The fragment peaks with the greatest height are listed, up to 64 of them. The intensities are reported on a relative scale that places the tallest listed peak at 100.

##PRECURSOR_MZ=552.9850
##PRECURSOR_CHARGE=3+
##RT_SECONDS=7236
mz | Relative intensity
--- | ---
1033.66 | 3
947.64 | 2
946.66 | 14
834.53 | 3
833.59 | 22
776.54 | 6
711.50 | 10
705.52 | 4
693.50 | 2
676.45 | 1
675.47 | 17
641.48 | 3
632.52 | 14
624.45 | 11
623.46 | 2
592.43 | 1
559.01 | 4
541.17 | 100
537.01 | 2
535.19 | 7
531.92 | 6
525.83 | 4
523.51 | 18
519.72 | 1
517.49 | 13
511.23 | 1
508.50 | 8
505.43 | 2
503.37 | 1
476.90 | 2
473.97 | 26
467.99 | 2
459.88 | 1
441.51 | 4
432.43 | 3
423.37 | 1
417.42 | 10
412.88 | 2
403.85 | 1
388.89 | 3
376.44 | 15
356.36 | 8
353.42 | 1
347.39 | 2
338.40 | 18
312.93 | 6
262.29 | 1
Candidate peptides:
- [+229.1629]-FQSIAGLSTM[+15.9949]K[+229.1629] (prob. 99%)
Theoretical neutral mass: 1655.9322 Da
Matched intensity: 50%
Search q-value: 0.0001
Measured neutral mass: 1655.933 Da
Order not fixed by the main ion series: F1-S3
Peak labels: {"b7++": 473.97, "b6": 833.59, "y2": 523.51, "y1": 376.44, "b7": 946.66, "b8++": 517.49, "y3": 624.45, "y4": 711.50, "b6++": 417.42, "y4++": 356.36, "b8-H2O++": 508.50, "b5": 776.54, "y3++": 312.93, "b9-H2O++": 559.01, "y6++": 441.51, "b4": 705.52, "y6-H2O++": 432.43, "b8": 1033.66, "b5++": 388.89, "b6 M+1": 834.53, "b7 M+1": 947.64, "b3": 592.43}

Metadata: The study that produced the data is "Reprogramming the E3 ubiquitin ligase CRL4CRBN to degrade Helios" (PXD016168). Taxonomy: Homo sapiens. The study develops small-molecule molecular glues that reprogram the CRL4-CRBN E3 ligase to degrade the Treg transcription factor Helios. Global proteomics in Jurkat cells treated with DMSO (triplicate) or 1 µM of compound ALV1 or ALV2 for 4 hours assesses degradation selectivity, with all conditions multiplexed in one TMT 11-plex pool analysed as 24 fractions. The sample: run type: fraction series; strain: Jurkat; material: cells; health: T-cell acute lymphoblastic leukemia cell line; time: 4 hours; tmt channels: vehicle (DMSO) x3, ALV1 1 µM, ALV2 1 µM; fraction: 14. The enzyme used for digestion was trypsin. The peptide ions were fragmented by CID; the mass spectrometer was Orbitrap Fusion Lumos. MS2 resolution: low (0.5 m/z tolerance).